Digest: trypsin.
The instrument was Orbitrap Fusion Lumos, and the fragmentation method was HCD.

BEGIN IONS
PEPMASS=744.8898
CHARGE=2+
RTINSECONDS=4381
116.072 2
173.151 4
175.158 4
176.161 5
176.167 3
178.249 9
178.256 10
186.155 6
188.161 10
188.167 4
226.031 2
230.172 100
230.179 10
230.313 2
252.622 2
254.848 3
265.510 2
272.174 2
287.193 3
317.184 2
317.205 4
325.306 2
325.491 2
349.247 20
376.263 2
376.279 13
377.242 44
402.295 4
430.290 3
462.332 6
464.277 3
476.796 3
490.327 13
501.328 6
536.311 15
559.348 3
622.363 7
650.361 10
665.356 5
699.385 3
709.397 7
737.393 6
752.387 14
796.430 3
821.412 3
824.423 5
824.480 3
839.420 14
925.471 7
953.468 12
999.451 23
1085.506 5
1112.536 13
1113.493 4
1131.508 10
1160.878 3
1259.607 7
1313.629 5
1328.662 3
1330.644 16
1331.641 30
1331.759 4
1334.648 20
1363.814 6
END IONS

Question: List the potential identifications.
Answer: [TMT6plex]-FIC[Carbamidomethyl]SSEC[Carbamidomethyl]K[TMT6plex]
Est. probability: 99%

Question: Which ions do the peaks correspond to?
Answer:
cleaved tag 230.172
b1 377.242
y6 999.451
a1 349.247
y2 536.311
y5 839.420
y4 752.387
b2 490.327
y1 376.279
y7 1112.536
b6 953.468
b3 650.361
a6 925.471
a4 709.397
a3 622.363
a2 462.332
b4 737.393
b5 824.423
y3 665.356
a7 1085.506
b7 1113.493
a5 796.430
y5-H2O 821.412

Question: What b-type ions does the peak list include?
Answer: b1, b2, b3, b4, b5, b6 and b7.

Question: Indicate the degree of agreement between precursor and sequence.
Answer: Against the calculated m/z of 744.8832, the error is +8.9 ppm.

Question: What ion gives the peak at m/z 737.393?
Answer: The peak at m/z 737.393 is b4: the first 4 residues (FICS), charge 1+.